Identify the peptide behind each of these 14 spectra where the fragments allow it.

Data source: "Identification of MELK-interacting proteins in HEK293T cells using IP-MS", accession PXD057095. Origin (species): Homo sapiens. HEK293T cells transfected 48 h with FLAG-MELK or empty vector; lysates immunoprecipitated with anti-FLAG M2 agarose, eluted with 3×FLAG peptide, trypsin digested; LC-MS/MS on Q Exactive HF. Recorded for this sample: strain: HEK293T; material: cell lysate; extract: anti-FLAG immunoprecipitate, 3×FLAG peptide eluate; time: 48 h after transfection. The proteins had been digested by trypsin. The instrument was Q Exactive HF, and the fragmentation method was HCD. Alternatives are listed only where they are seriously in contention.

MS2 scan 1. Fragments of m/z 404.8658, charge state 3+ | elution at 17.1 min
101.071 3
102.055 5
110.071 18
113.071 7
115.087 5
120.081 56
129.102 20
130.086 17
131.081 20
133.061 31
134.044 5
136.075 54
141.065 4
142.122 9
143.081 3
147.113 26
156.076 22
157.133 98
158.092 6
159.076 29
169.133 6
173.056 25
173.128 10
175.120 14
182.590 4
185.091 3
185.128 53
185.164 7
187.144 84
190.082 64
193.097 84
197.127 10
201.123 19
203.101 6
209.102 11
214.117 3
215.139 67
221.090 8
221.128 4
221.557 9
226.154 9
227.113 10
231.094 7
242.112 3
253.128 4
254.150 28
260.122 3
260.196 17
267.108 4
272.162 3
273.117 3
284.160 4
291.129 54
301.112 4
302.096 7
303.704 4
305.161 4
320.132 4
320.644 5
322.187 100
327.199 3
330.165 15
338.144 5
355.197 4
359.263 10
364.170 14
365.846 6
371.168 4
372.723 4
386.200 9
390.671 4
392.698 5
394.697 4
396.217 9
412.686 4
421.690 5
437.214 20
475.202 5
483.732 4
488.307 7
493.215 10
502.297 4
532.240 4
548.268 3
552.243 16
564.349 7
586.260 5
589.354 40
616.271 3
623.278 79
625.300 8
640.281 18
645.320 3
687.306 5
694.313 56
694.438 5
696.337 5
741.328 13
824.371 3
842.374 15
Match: KEITTFEGC[Carbamidomethyl]K, 65%
Annotated peaks:
- y1+, 147.113
- y3+, 364.170
- y3++, 182.590
- y4+, 493.215
- y5+, 640.281
- y5++, 320.644
- y6+, 741.328
- y6++, 371.168
- y7+, 842.374
- y7++, 421.690
- y1-H2O+, 129.102
- y1-NH3+, 130.086
- y4-H2O+, 475.202
- y7-H2O+, 824.371
- y7-H2O++, 412.686
- imm(E), 102.055
- imm(F), 120.081

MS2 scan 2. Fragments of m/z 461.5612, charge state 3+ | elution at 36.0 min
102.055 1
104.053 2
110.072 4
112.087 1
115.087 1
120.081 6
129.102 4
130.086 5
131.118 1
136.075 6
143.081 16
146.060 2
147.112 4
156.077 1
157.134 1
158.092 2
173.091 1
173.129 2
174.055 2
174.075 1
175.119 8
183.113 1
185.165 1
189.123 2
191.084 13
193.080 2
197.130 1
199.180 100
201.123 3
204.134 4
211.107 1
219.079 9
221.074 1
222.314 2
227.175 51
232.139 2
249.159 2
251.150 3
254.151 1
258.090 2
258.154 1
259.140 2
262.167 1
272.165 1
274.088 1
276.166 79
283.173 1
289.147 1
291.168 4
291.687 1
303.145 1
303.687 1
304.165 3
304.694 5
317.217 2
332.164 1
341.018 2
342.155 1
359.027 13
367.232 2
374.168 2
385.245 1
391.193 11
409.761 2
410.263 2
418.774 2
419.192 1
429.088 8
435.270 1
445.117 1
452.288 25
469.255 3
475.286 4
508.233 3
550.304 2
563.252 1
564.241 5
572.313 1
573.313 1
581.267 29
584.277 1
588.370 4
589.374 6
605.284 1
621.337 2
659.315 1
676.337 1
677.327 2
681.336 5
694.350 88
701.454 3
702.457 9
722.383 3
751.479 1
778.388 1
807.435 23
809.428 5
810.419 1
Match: LHPC[Carbamidomethyl]PPPDFFR, 80%
Annotated peaks:
- y1+, 175.119
- y3+, 469.255
- y4+, 584.277
- y5+, 681.336
- y6+, 778.388
- b2+, 251.150
- b4+, 508.233
- b5+, 605.284
- b5++, 303.145
- y1-NH3+, 158.092
- y5-H2O++, 332.164
- b7-H2O++, 391.193
- imm(H), 110.072
- imm(R-NH3), 112.087
- imm(F), 120.081

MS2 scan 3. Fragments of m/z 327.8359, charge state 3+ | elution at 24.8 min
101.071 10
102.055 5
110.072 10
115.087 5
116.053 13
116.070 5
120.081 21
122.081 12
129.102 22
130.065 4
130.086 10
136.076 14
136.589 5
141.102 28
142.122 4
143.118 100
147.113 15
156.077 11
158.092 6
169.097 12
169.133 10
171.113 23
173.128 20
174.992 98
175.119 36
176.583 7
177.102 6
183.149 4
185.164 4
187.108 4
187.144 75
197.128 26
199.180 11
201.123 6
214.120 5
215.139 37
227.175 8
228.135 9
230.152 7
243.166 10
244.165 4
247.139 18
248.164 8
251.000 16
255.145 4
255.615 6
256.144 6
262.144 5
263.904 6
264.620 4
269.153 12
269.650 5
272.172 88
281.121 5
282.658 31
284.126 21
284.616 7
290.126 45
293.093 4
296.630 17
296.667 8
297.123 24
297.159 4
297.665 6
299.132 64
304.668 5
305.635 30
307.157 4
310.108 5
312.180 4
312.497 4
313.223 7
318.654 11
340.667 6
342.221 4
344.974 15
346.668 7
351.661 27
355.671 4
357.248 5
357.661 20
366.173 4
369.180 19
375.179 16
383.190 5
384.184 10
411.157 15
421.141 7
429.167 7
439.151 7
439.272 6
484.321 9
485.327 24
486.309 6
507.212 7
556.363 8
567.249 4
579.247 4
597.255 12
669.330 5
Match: TIGISVDPR plus an aluminium ion in place of three protons (+23.958 Da), site not determined, 90%
Source protein: Large ribosomal subunit protein eL13 (RPL13, P26373) | Position in protein: 93-101
Annotated peaks:
- y1+, 175.119
- y2+, 272.172
- y2++, 136.589
- y3+, 411.157
- y4++, 255.615
- y5+, 597.255
- y5++, 299.132
- y6++, 355.671
- y7++, 384.184
- b2+, 215.139
- y1-NH3+, 158.092
- y2-NH3+, 255.145
- y5-H2O+, 579.247
- y5-H2O++, 290.126
- y6-H2O++, 346.668
- y7-H2O++, 375.179
- b2-H2O+, 197.128
- a2+, 187.144
- a3+, 244.165

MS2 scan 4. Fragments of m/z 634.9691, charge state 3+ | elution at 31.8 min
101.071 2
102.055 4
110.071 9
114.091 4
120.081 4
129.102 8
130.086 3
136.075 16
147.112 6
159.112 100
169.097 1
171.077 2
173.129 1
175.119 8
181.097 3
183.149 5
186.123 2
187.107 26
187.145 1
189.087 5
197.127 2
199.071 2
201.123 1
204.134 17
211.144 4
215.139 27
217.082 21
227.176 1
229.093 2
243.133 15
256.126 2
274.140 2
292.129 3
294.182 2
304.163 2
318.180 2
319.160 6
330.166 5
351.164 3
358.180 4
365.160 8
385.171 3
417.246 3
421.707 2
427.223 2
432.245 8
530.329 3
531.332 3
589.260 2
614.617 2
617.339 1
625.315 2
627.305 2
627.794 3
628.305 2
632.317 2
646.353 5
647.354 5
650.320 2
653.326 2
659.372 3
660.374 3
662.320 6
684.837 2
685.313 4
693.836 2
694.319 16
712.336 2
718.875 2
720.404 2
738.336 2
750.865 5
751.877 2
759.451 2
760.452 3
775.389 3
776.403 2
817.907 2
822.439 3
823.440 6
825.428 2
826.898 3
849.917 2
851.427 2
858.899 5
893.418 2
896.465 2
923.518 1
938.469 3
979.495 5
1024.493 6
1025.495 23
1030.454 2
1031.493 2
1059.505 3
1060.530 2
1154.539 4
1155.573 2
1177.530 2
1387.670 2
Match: SVSELPIVHRDWLNGK plus an iron(III) ion in place of three protons (+52.911 Da), site not determined, 90%
Annotated peaks:
- y1+, 147.112
- y2+, 204.134
- y3+, 318.180
- y5+, 617.339
- y9+, 1177.530
- y9++, 589.260
- y11+, 1387.670
- y11++, 694.319
- y12++, 750.865
- y14++, 858.899
- b2+, 187.107
- b3+, 274.140
- y1-H2O+, 129.102
- y1-NH3+, 130.086
- y2-H2O+, 186.123
- y11-H2O++, 685.313
- b2-H2O+, 169.097
- b3-H2O+, 256.126
- b4-H2O+, 385.171
- a2+, 159.112
- internal SEL, 330.166
- imm(E), 102.055
- imm(H), 110.071

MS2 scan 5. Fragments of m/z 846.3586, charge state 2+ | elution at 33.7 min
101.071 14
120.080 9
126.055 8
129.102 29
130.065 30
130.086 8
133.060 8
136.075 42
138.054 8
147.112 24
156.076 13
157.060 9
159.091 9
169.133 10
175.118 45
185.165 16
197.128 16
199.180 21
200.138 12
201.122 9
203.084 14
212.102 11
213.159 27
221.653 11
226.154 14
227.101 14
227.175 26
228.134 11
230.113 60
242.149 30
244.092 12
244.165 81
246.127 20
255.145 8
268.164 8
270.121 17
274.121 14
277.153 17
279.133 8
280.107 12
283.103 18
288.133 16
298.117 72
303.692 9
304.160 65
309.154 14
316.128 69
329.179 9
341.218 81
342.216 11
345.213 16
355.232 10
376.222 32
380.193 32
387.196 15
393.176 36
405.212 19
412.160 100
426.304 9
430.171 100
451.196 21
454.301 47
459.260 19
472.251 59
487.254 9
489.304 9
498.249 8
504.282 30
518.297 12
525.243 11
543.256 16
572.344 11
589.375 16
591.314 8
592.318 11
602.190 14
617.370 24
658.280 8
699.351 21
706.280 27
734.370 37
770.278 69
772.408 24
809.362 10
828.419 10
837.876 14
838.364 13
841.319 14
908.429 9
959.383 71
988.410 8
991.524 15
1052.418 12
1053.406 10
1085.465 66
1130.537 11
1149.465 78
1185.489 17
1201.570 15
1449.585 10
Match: EWNLPPNAPAC[Trioxidation]M[Oxidation]ER, 90%
Intensity explained: 37% | Source protein: Methylosome protein WDR77 (WDR77, Q9BQA1) | Position in protein: 16-29
Annotated peaks:
- y1+, 175.118
- y2+, 304.160
- y3+, 451.196
- y4+, 602.190
- y6+, 770.278
- y7+, 841.319
- y9+, 1052.418
- y10+, 1149.465
- b2+, 316.128
- b3+, 430.171
- b4+, 543.256
- y3-CH4SO+, 387.196
- y6-CH4SO+, 706.280
- y9-CH4SO+, 988.410
- y10-CH4SO+, 1085.465
- b2-H2O+, 298.117
- b3-H2O+, 412.160
- b4-H2O+, 525.243
- a2+, 288.133
- internal PPN, 309.154
- internal PPNA, 380.193
- imm(W), 159.091

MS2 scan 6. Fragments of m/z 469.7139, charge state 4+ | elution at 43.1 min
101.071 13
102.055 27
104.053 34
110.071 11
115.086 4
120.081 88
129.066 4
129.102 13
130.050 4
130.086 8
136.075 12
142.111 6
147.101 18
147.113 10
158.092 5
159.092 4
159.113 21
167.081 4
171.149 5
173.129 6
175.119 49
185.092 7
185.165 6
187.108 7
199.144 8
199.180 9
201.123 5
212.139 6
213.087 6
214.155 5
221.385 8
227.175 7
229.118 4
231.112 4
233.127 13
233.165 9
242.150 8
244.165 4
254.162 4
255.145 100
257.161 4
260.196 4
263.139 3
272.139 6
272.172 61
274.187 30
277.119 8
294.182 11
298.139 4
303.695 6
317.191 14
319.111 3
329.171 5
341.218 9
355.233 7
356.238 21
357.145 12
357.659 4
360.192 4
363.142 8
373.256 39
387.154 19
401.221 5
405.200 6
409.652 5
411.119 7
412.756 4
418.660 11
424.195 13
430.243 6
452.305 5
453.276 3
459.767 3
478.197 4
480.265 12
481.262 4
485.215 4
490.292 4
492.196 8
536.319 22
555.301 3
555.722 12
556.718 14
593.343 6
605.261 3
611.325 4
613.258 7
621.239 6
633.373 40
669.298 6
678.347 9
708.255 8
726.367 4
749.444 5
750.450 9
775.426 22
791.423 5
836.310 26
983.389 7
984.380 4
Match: DRDPEAQFEMPYVVR with an aluminium ion in place of three protons (+23.958 Da) (unlocalised), 90%
Source protein: Protein arginine N-methyltransferase 5 (PRMT5, O14744) | Position in protein: 491-505
Annotated peaks:
- y1+, 175.119
- y2+, 274.187
- y3+, 373.256
- y4+, 536.319
- y5+, 633.373
- y5++, 317.191
- b2+, 272.139
- b3+, 411.119
- b5++, 319.111
- b6+, 708.255
- b7+, 836.310
- b7++, 418.660
- b8+, 983.389
- b8++, 492.196
- b9++, 556.718
- y1-NH3+, 158.092
- y2-NH3+, 257.161
- b7-H2O++, 409.652
- internal PEA, 298.139
- internal PYV, 360.192
- imm(Q), 101.071
- imm(E), 102.055
- imm(M), 104.053
- imm(F), 120.081
- imm(Y), 136.075

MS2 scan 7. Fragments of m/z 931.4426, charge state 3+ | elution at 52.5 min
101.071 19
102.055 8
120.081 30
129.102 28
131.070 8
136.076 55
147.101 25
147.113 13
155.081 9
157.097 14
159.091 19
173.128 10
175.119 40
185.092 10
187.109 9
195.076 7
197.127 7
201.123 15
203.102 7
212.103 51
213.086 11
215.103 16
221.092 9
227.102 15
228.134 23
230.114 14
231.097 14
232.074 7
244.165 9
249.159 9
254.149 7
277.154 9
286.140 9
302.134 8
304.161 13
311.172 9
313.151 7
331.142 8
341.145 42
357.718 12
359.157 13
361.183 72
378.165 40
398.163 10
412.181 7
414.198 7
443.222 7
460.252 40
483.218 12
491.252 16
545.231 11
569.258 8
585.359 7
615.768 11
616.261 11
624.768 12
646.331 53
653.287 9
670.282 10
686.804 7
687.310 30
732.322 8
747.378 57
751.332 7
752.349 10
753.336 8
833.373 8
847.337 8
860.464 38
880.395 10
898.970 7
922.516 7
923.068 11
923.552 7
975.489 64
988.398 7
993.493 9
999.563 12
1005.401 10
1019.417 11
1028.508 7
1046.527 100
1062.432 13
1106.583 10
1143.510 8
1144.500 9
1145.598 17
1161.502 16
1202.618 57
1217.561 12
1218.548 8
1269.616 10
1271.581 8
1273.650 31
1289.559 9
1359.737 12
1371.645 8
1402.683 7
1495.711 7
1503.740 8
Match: AAPNEGFC[Carbamidomethyl]SAGVQTEAGVADLTWVGER, 90%
Intensity explained: 62% | Source protein: Methylosome protein WDR77 (WDR77, Q9BQA1) | Position in protein: 66-92 | Termini: one end was not made by the enzyme
Annotated peaks:
- y1+, 175.119
- y2+, 304.161
- y3+, 361.183
- y4+, 460.252
- y5+, 646.331
- y6+, 747.378
- y7+, 860.464
- y8+, 975.489
- y9+, 1046.527
- y10+, 1145.598
- y11+, 1202.618
- y12+, 1273.650
- y14+, 1503.740
- b5+, 483.218
- b7+, 687.310
- b8+, 847.337
- b10+, 1005.401
- b11+, 1062.432
- b12+, 1161.502
- b13+, 1289.559
- y4-NH3+, 443.222
- y9-H2O+, 1028.508
- b7-NH3+, 670.282
- internal GV-CO, 129.102
- internal GV, 157.097
- internal TE-CO, 203.102
- internal PN, 212.103
- internal TE-H2O, 213.086
- internal VQ, 228.134
- internal QT, 230.114
- internal TE, 231.097
- internal VAD, 286.140
- internal TEA, 302.134
- internal PNE, 341.145
- internal QTE, 359.157
- internal APNE, 412.181
- internal PNEGF, 545.231
- imm(Q), 101.071
- imm(E), 102.055
- imm(F), 120.081
- imm(W), 159.091

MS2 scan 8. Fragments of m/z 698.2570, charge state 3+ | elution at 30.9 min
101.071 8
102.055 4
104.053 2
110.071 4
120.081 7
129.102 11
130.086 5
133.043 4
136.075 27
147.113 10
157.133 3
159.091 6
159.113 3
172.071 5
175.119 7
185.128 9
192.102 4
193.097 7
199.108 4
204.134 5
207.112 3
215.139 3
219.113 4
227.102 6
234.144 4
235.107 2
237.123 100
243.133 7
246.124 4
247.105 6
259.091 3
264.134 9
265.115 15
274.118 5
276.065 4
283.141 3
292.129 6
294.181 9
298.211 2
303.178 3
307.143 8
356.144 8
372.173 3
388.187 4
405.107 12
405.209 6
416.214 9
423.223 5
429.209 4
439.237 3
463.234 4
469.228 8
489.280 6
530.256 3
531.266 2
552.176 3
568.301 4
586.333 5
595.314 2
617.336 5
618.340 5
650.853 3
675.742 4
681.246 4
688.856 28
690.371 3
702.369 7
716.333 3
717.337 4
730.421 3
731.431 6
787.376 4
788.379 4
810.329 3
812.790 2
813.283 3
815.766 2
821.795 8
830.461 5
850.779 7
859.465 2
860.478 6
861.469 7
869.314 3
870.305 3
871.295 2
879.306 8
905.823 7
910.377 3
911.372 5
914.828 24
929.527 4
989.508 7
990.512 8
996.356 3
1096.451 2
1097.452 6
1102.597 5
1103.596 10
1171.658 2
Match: TYADYESVNEC[Carbamidomethyl]MEGVC[Carbamidomethyl]K plus a calcium ion in place of two protons (+37.947 Da), site not determined, 90%
Source protein: Enhancer of rudimentary homolog (ERH, P84090) | Position in protein: 18-34
Annotated peaks:
- y1+, 147.113
- y2+, 307.143
- y4+, 463.234
- y11++, 675.742
- y13++, 821.795
- y14++, 879.306
- y15++, 914.828
- y16++, 996.356
- b2+, 265.115
- y1-H2O+, 129.102
- y1-NH3+, 130.086
- y13-H2O++, 812.790
- y13-NH3++, 813.283
- y14-H2O++, 870.305
- y15-H2O++, 905.823
- b2-H2O+, 247.105
- b8-H2O+, 911.372
- a2+, 237.123
- imm(E), 102.055
- imm(M), 104.053
- imm(C(cam)), 133.043
- imm(Y), 136.075

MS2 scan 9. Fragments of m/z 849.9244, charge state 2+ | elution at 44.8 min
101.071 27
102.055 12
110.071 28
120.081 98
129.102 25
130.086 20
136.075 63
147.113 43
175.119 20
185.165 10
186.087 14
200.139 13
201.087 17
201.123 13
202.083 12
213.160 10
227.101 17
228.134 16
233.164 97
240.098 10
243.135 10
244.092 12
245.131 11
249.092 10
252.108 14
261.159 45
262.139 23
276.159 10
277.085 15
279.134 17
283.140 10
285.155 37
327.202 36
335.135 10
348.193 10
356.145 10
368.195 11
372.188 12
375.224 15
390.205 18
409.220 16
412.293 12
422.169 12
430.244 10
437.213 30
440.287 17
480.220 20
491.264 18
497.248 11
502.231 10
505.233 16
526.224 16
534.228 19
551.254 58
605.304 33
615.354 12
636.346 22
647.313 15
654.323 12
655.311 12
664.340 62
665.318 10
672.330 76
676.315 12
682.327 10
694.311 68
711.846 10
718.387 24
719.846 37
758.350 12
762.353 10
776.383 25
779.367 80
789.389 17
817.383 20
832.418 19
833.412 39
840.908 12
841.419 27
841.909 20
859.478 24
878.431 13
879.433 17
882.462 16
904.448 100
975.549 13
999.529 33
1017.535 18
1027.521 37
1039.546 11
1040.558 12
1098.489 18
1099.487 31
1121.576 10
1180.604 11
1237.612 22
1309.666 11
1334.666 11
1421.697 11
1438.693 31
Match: no peptide assigned

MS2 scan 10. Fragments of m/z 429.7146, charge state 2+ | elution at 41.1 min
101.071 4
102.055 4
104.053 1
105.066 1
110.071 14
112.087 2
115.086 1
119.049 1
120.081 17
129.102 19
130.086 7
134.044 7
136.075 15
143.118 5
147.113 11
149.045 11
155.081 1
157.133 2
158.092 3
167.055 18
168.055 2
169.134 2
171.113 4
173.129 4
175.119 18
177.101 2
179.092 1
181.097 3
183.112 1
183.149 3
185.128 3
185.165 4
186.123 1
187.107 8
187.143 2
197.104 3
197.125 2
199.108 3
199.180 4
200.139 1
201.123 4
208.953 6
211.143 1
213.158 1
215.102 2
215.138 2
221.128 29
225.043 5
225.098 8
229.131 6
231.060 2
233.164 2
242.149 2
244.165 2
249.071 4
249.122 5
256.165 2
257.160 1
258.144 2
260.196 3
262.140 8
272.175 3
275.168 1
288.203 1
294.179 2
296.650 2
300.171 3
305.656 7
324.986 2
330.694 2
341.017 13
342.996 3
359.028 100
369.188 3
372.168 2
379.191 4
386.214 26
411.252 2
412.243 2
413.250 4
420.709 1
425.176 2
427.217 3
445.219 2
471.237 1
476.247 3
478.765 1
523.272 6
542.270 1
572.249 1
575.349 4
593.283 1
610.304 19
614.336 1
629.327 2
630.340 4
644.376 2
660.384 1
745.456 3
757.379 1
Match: TFSHPNR, 95%
Intensity explained: 30% | Source protein: Protein arginine N-methyltransferase 5 (PRMT5, O14744) | Position in protein: 520-526 | Termini: one end was not made by the enzyme
Annotated peaks:
- y1+, 175.119
- y3+, 386.214
- y4+, 523.272
- y4++, 262.140
- y5+, 610.304
- y5++, 305.656
- y6+, 757.379
- y6++, 379.191
- b2+, 249.122
- y1-NH3+, 158.092
- y3-NH3+, 369.188
- y5-NH3+, 593.283
- y5-H2O++, 296.650
- a2+, 221.128
- parent-H2O++, 420.709
- internal FSH, 372.168
- imm(H), 110.071
- imm(R-NH3), 112.087
- imm(F), 120.081

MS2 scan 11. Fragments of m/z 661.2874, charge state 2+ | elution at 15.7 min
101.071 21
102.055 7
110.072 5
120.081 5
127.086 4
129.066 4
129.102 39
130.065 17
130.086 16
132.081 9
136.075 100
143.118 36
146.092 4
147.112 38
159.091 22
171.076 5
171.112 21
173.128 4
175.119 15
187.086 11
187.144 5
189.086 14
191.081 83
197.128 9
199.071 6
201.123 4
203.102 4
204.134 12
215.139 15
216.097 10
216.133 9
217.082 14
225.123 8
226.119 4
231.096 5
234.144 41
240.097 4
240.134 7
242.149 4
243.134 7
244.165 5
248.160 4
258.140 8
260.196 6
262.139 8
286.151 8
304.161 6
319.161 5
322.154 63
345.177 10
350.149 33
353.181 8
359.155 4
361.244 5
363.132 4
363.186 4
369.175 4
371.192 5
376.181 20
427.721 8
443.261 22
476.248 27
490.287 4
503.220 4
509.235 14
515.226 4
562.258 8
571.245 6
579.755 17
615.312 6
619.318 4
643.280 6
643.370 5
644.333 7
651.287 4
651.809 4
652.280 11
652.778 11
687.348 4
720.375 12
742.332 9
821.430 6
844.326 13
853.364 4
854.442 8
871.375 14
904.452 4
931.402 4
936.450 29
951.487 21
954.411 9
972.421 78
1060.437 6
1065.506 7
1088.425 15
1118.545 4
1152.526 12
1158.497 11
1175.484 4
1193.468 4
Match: YWTESNGVESK with a sodium ion in place of a proton (+21.982 Da) (unlocalised), 90%
Source protein: Maternal embryonic leucine zipper kinase (MELK, Q14680) | Position in protein: 396-406
Annotated peaks:
- y1+, 147.112
- y2+, 234.144
- y7+, 742.332
- y8+, 871.375
- y9+, 972.421
- y10+, 1158.497
- y10++, 579.755
- b2+, 350.149
- b9+, 1088.425
- y1-H2O+, 129.102
- y1-NH3+, 130.086
- y2-H2O+, 216.133
- y8-H2O+, 853.364
- y9-H2O+, 954.411
- y10-NH3++, 571.245
- a2+, 322.154
- a9+, 1060.437
- parent-H2O++, 652.280
- parent-NH3++, 652.778
- imm(E), 102.055
- imm(Y), 136.075
- imm(W), 159.091

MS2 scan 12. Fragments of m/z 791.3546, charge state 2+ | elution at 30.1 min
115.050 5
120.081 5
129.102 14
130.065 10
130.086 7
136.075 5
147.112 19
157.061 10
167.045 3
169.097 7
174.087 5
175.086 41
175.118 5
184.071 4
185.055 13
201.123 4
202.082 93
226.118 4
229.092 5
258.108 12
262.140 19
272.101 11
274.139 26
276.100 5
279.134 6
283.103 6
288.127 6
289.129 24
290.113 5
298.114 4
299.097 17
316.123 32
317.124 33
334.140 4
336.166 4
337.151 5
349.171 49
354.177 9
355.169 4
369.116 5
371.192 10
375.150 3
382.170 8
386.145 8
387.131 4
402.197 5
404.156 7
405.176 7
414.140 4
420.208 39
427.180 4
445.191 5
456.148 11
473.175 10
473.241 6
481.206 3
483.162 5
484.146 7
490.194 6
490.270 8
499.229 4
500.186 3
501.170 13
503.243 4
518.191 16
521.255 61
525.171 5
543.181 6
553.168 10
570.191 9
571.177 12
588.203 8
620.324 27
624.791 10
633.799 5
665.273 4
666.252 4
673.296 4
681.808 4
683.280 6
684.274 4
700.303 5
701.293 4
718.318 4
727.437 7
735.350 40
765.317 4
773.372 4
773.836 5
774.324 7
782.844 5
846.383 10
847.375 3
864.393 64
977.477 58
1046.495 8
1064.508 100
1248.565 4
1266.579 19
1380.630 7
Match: SNNW[Oxidation]SLEDVTASDK, 90%
Intensity explained: 70% | Source protein: Maternal embryonic leucine zipper kinase (MELK, Q14680) | Position in protein: 352-365
Annotated peaks:
- y1+, 147.112
- y2+, 262.140
- y3+, 349.171
- y4+, 420.208
- y5+, 521.255
- y6+, 620.324
- y7+, 735.350
- y8+, 864.393
- y9+, 977.477
- y10+, 1064.508
- y11+, 1266.579
- y11++, 633.799
- y12+, 1380.630
- b2+, 202.082
- b3+, 316.123
- b6+, 718.318
- y1-H2O+, 129.102
- y1-NH3+, 130.086
- y4-H2O+, 402.197
- y5-H2O+, 503.243
- y8-H2O+, 846.383
- y10-H2O+, 1046.495
- y11-H2O+, 1248.565
- y11-H2O++, 624.791
- y12-H2O++, 681.808
- b2-H2O+, 184.071
- b2-NH3+, 185.055
- b3-H2O+, 298.114
- b3-NH3+, 299.097
- b4-H2O+, 500.186
- b4-NH3+, 501.170
- b5-NH3+, 588.203
- b6-H2O+, 700.303
- b6-NH3+, 701.293
- a2+, 174.087
- a3+, 288.127
- parent-NH3++, 782.844
- internal SL, 201.123
- internal NN, 229.092
- internal W[Oxidation]S-H2O, 272.101
- internal NW[Oxidation]-CO, 289.129
- internal W[Oxidation]S, 290.113
- internal NW[Oxidation], 317.124
- internal TASD, 375.150
- internal NW[Oxidation]S-H2O, 386.145
- internal NW[Oxidation]S, 404.156
- internal SLED, 445.191

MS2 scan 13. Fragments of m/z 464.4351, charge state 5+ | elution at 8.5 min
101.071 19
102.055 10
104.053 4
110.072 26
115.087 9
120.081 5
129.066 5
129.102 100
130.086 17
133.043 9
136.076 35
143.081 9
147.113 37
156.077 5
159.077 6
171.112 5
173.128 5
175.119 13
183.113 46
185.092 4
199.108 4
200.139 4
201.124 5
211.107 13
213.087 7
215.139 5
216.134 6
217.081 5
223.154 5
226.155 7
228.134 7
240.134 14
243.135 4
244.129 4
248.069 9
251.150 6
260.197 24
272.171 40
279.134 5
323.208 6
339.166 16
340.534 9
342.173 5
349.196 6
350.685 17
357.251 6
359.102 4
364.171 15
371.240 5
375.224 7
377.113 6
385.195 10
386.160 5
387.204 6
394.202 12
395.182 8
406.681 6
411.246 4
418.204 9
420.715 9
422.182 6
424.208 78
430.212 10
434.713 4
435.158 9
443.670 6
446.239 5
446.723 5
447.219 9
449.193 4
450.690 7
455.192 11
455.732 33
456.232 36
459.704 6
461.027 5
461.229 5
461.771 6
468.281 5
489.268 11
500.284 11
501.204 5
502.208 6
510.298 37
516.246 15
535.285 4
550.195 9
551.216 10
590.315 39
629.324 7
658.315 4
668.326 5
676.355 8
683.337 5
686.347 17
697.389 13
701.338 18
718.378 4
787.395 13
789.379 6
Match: KEEDC[Carbamidomethyl]HSPTSKPPKPDQPLK, 90%
Intensity explained: 31% | Source protein: Eukaryotic translation initiation factor 4B (EIF4B, P23588) | Position in protein: 453-472 | Termini: one end was not made by the enzyme
Annotated peaks:
- y1+, 147.113
- y2+, 260.197
- y3+, 357.251
- y6+, 697.389
- y6++, 349.196
- y8++, 461.771
- y9++, 510.298
- y9+++, 340.534
- b4+, 502.208
- b7++, 443.670
- y1-H2O+, 129.102
- y1-NH3+, 130.086
- y4-NH3+, 468.281
- b2-H2O+, 240.134
- b3-H2O++, 185.092
- b7-NH3++, 435.158
- parent-NH3^5, 461.027
- imm(Q), 101.071
- imm(E), 102.055
- imm(H), 110.072
- imm(C(cam)), 133.043
- parent-NH3^5 isotope, 461.229

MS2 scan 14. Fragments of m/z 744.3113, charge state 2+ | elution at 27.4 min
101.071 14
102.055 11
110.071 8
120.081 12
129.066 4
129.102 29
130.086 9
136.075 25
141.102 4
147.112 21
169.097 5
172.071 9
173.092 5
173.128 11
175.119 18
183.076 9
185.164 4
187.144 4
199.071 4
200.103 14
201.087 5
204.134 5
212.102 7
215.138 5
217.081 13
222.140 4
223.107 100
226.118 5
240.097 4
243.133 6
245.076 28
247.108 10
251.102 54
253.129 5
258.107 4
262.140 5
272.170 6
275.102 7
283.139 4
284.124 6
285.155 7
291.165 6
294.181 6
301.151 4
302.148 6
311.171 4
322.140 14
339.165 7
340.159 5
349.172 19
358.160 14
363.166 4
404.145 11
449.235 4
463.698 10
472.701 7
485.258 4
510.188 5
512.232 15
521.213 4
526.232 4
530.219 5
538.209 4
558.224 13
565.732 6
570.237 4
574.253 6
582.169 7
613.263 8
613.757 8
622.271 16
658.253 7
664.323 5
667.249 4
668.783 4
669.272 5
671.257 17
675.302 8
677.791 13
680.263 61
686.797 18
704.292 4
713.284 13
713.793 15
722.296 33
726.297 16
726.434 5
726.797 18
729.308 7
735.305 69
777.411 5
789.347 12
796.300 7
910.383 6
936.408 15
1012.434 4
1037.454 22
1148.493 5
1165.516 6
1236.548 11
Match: DELADEITNSASGK and a calcium ion in place of two protons (+37.947 Da), position not fixed by the fragments, 90%
Source protein: Myosin-10 (MYH10, P35580) | Position in protein: 1711-1724
Annotated peaks:
- y1+, 147.112
- y2+, 204.134
- y3+, 291.165
- y5+, 449.235
- y7+, 664.323
- y8+, 777.411
- y9++, 472.701
- y10++, 530.219
- y11++, 565.732
- y12++, 622.271
- y13++, 686.797
- b2+, 245.076
- b3+, 358.160
- y1-H2O+, 129.102
- y1-NH3+, 130.086
- y9-H2O++, 463.698
- y10-H2O++, 521.213
- y12-H2O++, 613.263
- y12-NH3++, 613.757
- y13-H2O++, 677.791
- a2+, 217.081
- parent-H2O++, 735.305
- imm(E), 102.055